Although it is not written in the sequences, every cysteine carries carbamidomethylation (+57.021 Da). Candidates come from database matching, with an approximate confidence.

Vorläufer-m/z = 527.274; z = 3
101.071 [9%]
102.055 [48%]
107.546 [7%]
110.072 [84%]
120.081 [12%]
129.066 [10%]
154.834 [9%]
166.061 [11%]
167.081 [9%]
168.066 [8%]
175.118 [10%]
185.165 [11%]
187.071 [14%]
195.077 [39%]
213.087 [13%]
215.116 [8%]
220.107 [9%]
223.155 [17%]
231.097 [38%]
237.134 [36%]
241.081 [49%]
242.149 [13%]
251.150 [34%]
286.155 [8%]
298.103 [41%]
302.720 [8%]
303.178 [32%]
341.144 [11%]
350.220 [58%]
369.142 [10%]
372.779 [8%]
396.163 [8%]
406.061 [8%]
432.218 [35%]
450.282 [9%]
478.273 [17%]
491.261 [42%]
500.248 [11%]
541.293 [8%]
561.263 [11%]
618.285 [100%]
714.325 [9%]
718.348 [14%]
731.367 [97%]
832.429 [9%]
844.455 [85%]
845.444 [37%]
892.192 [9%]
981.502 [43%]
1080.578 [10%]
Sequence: EEGAIVHLIGEEAGR - 99%
PTMs: none
Calculated mass: 1578.8002 Da
Explained intensity: 77%
Bonds covered: 9 of 14
Neutral mass: 1578.800 Da
Peak annotations: 101.07 is int. GA-CO; 102.06 is a1; 110.07 is imm. H; 129.07 is int. GA; 175.12 is y1; 187.07 is int. EG; 215.12 is y2-NH3; 223.16 is int. HL-CO; 231.10 is a2; 237.13 is int. VH; 241.08 is b2-H2O; 242.15 is int. GAI; 251.15 is int. HL; 286.16 is y3-NH3; 298.10 is b3-H2O; 303.18 is y3; 350.22 is int. IVH; 369.14 is b4-H2O; 432.22 is y4; 491.26 is y9 2+; 561.26 is y5; 618.29 is y6; 718.35 is b7-H2O; 731.37 is y7; 844.46 is y8; 981.50 is y9; 1080.58 is y10

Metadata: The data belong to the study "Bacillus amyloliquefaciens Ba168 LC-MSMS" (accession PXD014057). The sample under study is from Bacillus amyloliquefaciens. Shotgun proteomic profiling of the secreted proteins of the biocontrol strain Bacillus amyloliquefaciens Ba168 to identify antimicrobial proteins active against apple blue mold (Penicillium expansum). A single culture supernatant protein sample was analysed; no comparative groups. Culture supernatant proteins precipitated with ammonium sulfate, FASP digestion with trypsin, C18 desalting; nanoLC-MS/MS on C18 (60 min gradient) with Q Exactive, positive mode, data-dependent top10 HCD. Experimental condition: strain: Ba168 (CGMCC 6462); material: culture supernatant proteins; medium: inorganic nitrogen medium (glucose, ammonium sulfate); time: 72 h; extract: ammonium sulfate precipitate, tryptic digest. Proteins were proteolysed with trypsin. Run on Q Exactive.